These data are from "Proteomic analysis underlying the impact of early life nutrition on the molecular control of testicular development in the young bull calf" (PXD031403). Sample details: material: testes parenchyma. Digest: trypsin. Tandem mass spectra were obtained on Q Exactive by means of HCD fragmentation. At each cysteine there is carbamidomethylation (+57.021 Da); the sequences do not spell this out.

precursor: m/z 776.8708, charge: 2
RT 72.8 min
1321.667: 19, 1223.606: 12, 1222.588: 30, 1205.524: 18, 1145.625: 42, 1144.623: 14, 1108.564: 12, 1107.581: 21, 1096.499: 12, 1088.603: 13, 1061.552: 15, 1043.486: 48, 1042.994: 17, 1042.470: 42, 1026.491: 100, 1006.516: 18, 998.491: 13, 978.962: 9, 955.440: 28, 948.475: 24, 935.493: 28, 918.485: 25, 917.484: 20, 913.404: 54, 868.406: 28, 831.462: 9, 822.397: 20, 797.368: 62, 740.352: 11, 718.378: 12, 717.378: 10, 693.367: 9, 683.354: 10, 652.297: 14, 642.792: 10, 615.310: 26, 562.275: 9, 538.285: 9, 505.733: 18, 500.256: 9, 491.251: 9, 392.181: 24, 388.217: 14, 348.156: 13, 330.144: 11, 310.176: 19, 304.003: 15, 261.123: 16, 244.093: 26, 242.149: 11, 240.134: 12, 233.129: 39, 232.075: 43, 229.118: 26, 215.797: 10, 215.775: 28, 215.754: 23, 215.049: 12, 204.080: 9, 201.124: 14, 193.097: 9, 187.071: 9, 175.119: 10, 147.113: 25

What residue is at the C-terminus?
Lysine (K)

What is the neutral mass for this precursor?
The value is 1551.727 Da, the product of (m/z − 1.00728) and 2.

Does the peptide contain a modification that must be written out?
Modifications to report: none.

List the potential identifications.
1. ACVDTALENMTSLK, probability 0.99

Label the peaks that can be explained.
232.075,b2
1222.588,y11
935.493,y8
147.113,y1
1107.581,y10
822.397,y7
917.484,y8-H2O
1321.667,y12
1006.516,y9
204.080,a2
693.367,y6